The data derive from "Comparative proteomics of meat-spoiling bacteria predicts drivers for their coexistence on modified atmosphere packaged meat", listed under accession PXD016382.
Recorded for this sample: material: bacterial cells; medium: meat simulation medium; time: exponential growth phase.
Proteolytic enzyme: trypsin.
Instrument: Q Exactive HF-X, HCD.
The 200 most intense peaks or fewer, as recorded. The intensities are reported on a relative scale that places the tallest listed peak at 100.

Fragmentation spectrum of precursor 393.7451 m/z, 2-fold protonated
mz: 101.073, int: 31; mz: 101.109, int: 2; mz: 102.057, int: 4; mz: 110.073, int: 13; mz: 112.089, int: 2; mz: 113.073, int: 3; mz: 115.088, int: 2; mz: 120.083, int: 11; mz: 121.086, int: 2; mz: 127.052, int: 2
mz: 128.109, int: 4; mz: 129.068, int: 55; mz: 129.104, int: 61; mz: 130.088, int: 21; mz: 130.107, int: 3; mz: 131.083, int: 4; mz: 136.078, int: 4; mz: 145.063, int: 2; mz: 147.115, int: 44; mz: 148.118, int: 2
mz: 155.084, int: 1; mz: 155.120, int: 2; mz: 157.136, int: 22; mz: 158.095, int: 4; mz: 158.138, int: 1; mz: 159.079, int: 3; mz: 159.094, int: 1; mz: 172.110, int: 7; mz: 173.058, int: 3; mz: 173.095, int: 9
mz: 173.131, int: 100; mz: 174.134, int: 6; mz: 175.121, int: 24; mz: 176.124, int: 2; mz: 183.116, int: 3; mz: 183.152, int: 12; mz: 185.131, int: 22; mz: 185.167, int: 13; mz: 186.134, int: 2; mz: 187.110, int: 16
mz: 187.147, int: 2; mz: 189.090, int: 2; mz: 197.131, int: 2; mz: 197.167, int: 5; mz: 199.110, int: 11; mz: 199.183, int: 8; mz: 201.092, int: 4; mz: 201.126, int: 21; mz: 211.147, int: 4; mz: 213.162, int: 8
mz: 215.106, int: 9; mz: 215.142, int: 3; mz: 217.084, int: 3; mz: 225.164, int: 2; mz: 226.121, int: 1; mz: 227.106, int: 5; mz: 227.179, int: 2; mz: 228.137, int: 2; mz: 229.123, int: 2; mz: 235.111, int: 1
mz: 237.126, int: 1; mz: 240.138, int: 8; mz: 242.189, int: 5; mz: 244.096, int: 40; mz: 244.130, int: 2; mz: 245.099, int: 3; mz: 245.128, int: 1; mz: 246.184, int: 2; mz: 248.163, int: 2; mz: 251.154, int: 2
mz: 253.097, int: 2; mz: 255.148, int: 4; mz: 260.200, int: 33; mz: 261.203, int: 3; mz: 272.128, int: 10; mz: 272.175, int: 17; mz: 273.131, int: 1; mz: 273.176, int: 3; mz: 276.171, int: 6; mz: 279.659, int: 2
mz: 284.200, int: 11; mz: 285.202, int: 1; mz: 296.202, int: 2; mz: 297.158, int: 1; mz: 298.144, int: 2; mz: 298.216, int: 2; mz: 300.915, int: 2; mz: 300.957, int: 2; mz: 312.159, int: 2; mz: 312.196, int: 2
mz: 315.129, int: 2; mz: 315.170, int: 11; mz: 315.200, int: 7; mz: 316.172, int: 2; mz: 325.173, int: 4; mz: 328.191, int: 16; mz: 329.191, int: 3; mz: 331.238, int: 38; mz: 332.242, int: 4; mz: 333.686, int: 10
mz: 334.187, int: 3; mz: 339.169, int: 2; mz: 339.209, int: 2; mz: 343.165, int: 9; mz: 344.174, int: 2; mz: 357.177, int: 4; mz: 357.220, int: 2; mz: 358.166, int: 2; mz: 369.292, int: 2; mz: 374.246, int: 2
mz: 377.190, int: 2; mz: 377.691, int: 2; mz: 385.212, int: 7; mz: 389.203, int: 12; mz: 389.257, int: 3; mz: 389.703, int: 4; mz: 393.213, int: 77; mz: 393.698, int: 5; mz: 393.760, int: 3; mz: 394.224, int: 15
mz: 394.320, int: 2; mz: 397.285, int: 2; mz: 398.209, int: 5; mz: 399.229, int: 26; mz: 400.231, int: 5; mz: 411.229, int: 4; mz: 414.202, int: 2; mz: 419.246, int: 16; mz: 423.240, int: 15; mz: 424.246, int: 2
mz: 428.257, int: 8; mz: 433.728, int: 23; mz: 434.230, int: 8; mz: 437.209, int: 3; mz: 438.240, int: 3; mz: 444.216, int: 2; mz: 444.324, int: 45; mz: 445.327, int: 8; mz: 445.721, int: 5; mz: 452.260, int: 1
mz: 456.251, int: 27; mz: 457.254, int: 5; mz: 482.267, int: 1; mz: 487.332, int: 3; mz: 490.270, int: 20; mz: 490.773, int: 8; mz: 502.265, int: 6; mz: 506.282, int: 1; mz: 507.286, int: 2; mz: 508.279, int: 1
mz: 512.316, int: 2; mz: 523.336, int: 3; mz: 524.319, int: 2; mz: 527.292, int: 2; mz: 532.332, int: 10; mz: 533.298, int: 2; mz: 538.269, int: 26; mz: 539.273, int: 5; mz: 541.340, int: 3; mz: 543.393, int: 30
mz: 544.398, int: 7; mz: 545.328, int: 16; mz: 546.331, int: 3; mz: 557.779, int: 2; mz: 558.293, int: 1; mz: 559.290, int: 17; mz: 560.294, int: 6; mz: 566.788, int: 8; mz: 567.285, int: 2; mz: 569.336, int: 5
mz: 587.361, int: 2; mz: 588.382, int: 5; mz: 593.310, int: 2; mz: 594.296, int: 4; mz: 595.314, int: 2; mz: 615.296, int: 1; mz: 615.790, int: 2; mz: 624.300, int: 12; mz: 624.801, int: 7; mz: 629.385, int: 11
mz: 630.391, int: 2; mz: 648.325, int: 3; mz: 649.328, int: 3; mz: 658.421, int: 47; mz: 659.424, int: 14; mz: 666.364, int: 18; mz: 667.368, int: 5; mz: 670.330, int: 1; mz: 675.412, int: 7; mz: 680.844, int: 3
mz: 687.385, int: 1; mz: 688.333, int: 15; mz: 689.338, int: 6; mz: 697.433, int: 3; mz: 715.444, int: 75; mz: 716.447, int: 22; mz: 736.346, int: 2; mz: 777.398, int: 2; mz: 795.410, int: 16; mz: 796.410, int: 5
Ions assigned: 147.115 y1 +K, 260.200 y2 +I, 331.238 y3 +A, 444.324 y4 +L, 543.393 y5 +V, 658.421 y6 +D, 715.444 y7 +G, 129.068 b2 +AG, 244.096 b3 +D, 343.165 b4 +V, 456.251 b5 +L, 527.292 b6 +A, 129.104 y1-18, 130.088 y1-17, 242.189 y2-18, 697.433 y7-18, 438.240 b5-18, 101.073 a2, 315.170 a4, 428.257 a5, 272.128 int GDV, 284.200 int VLA, 298.216 int LAI, 328.191 int DVL, 385.212 int GDVL, 397.285 int VLAI, 399.229 int DVLA, 101.109 imm. K, 130.107 y1-18 iso1, 148.118 y1 iso1, 245.099 b3 iso1, 261.203 y2 iso1, 273.131 int GDV iso1, 285.202 int VLA iso1, 316.172 a4 iso1, 329.191 int DVL iso1, 332.242 y3 iso1, 400.231 int DVLA iso1, 445.327 y4 iso1, 457.254 b5 iso1, 544.398 y5 iso1, 659.424 y6 iso1, 716.447 y7 iso1
Sequence: AGDVLAIK, 99%
Monoisotopic mass: 785.4647 Da; Bond coverage: 7 of 7; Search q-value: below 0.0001; Species: Carnobacterium divergens; Observed mass: 785.476 Da; Stretches of unproven order: none
Likely also present: SLLAEKDFTR [z=3] - 175.121 y1, 201.126 b2, 276.171 y2, 423.240 y3, 538.269 y4, 666.364 y5, 795.410 y6